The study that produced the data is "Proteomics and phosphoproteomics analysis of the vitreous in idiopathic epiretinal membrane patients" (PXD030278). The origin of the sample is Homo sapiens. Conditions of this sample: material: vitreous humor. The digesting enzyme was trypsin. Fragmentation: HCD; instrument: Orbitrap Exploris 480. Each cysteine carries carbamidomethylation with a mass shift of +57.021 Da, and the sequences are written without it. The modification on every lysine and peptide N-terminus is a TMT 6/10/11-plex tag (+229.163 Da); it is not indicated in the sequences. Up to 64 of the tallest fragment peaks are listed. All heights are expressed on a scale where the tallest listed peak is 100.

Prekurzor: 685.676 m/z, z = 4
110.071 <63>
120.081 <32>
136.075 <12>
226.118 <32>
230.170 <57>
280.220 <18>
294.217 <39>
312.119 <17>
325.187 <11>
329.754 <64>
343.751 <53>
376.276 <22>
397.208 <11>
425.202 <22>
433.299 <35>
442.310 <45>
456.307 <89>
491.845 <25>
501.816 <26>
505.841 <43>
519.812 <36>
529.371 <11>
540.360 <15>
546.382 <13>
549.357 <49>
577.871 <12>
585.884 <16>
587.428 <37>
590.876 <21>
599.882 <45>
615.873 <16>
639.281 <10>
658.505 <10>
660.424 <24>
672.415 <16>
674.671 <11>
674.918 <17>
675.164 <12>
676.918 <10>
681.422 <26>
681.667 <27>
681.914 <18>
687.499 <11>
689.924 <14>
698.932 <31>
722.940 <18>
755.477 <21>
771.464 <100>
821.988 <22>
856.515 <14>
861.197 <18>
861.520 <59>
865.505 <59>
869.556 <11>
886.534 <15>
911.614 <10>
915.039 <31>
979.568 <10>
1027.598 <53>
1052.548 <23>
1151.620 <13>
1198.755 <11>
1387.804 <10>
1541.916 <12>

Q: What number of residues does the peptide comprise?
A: Its length is 19 residues.

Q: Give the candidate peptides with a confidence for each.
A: KVPQVSTPTLVEVSRNLGK (99%)

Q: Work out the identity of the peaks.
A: 771.464 = y(12)²⁺; 456.307 = b(4)²⁺; 865.505 = y(14)²⁺; 230.170 = cleaved tag; 343.751 = b(2)²⁺; 1027.598 = y(17)²⁺; 549.357 = b(6)²⁺; 599.882 = b(7)²⁺; 505.841 = b(5)²⁺; 294.217 = b(1)²⁺; 587.428 = b(1); 433.299 = y(2); 226.118 = int. PQ; 915.039 = y(15)²⁺; 698.932 = b(9)²⁺; 681.667 = p-NH3⁴⁺ iso1; 501.816 = y(7)²⁺; 681.422 = p-NH3⁴⁺; 660.424 = y(4); 821.988 = y(13)²⁺; 376.276 = y(1); 755.477 = b(10)²⁺; 590.876 = b(7)-H2O²⁺; 681.914 = p-NH3⁴⁺ iso2; 722.940 = y(11)²⁺; 672.415 = y(10)²⁺; 615.873 = y(9)²⁺; 886.534 = y(6)-NH3; 689.924 = b(9)-H2O²⁺; 546.382 = y(3); 1541.916 = y(12); 325.187 = int. VPQ; 1198.755 = b(7); 911.614 = b(4); 658.505 = a(2)

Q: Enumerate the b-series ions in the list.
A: b1, b2, b4, b5, b6, b7, b9 and b10.

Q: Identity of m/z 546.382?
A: m/z 546.382 = y(3); the last 3 residues (LGK), charge 1+.

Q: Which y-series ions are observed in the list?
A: y1, y2, y3, y4, y7, y9, y10, y11, y12, y13, y14, y15 and y17.

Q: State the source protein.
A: Albumin (ALB, P02768), residues 438 to 456.